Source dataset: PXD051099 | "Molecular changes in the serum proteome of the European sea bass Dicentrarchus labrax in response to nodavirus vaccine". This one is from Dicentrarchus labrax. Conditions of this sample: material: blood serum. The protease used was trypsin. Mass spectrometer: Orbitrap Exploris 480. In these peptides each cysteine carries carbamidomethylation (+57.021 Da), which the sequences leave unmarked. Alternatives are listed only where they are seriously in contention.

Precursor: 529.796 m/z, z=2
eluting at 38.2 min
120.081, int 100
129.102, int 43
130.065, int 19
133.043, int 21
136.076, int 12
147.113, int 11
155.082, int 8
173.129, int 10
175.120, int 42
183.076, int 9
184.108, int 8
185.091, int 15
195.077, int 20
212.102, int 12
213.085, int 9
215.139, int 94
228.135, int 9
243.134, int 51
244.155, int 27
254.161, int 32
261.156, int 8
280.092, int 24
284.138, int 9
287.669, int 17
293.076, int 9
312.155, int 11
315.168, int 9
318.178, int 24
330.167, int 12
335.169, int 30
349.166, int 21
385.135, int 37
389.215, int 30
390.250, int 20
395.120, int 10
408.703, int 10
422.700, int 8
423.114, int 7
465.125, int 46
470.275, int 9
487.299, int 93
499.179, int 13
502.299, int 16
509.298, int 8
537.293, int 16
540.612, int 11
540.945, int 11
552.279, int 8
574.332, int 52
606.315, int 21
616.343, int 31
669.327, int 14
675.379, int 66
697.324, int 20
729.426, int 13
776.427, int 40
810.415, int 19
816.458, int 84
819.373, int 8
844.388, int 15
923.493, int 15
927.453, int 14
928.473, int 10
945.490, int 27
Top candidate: LESLNLAGNK, probability 0.99
Modified residues: none; Theoretical neutral mass: 1057.5768 Da; Intensity explained: 29%; Protein match: LRRCT domain-containing protein (LOC127367923, A0A8P4KNU1); Protein positions: 202-211; Taxon: Dicentrarchus labrax; Measured neutral mass: 1057.577 Da; Order not fixed by the main ion series: L1-E2
Fragment annotation:
120.081, int 100 unknown
129.102, int 43 y1-H2O
130.065, int 19 unknown
133.043, int 21 unknown
136.076, int 12 unknown
147.113, int 11 y1
155.082, int 8 unknown
173.129, int 10 unknown
175.120, int 42 unknown
183.076, int 9 unknown
184.108, int 8 unknown
185.091, int 15 unknown
195.077, int 20 unknown
212.102, int 12 unknown
213.085, int 9 unknown
215.139, int 94 a2
228.135, int 9 unknown
243.134, int 51 b2
244.155, int 27 unknown
254.161, int 32 unknown
261.156, int 8 y2
280.092, int 24 unknown
284.138, int 9 unknown
287.669, int 17 unknown
293.076, int 9 unknown
312.155, int 11 b3-H2O
315.168, int 9 SLN internal
318.178, int 24 y3
330.167, int 12 b3
335.169, int 30 unknown
349.166, int 21 unknown
385.135, int 37 unknown
389.215, int 30 y4
390.250, int 20 unknown
395.120, int 10 unknown
408.703, int 10 unknown
422.700, int 8 unknown
423.114, int 7 unknown
465.125, int 46 unknown
470.275, int 9 unknown
487.299, int 93 unknown
499.179, int 13 unknown
502.299, int 16 y5
509.298, int 8 unknown
537.293, int 16 unknown
540.612, int 11 unknown
540.945, int 11 unknown
552.279, int 8 unknown
574.332, int 52 unknown
606.315, int 21 unknown
616.343, int 31 y6
669.327, int 14 unknown
675.379, int 66 unknown
697.324, int 20 unknown
729.426, int 13 y7
776.427, int 40 unknown
810.415, int 19 unknown
816.458, int 84 y8
819.373, int 8 unknown
844.388, int 15 unknown
923.493, int 15 unknown
927.453, int 14 unknown
928.473, int 10 y9-NH3
945.490, int 27 unknown